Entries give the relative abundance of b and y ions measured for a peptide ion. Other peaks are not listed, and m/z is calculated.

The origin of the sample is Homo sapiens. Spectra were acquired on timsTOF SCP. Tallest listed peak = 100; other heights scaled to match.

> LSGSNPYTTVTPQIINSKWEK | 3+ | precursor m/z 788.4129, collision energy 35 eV
345.177 / 23 b4
452.748 / 69 y7++
459.220 / 100 b5
462.235 / 52 y3
509.290 / 37 y8++
556.273 / 40 b6
573.319 / 28 y9++
590.330 / 27 y4
621.846 / 40 y10++
672.370 / 33 y11++
677.362 / 19 y5
719.336 / 32 b7
721.904 / 60 y12++
772.428 / 28 y13++
791.405 / 27 y6
820.384 / 32 b8
822.951 / 41 y14++
904.483 / 32 y15++
904.489 / 56 y7
921.431 / 19 b9
953.009 / 78 y16++
1010.031 / 25 y17++
1017.573 / 33 y8
1020.500 / 4 b10
1044.542 / 50 b19++
1053.547 / 36 y18++
1082.058 / 29 y19++
1121.547 / 30 b11
1125.574 / 36 y20++
1242.684 / 12 y10
1343.732 / 21 y11
1442.800 / 17 y12

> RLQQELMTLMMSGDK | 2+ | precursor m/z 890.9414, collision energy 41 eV
319.161 / 76 y3
406.193 / 89 y4
537.234 / 56 y5
655.352 / 74 b5
668.274 / 60 y6
768.436 / 74 b6
781.358 / 100 y7
882.406 / 26 y8
899.477 / 42 b7
1000.524 / 76 b8
1126.531 / 84 y10

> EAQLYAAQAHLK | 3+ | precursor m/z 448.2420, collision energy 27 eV
260.197 / 10 y2
329.146 / 36 b3
334.198 / 33 y6++
369.716 / 100 y7++
397.256 / 31 y3
442.230 / 21 b4
451.248 / 43 y8++
468.293 / 41 y4
596.352 / 59 y5
605.293 / 21 b5
667.389 / 47 y6
738.426 / 52 y7
747.367 / 19 b7
901.489 / 9 y8

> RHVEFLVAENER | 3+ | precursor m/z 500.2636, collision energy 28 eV
294.167 / 49 b2
418.204 / 50 y3
522.278 / 40 b4
547.247 / 76 y4
603.312 / 50 y10++
618.284 / 90 y5
669.347 / 100 b5
717.353 / 63 y6
782.431 / 25 b6
830.437 / 28 y7
881.499 / 18 b7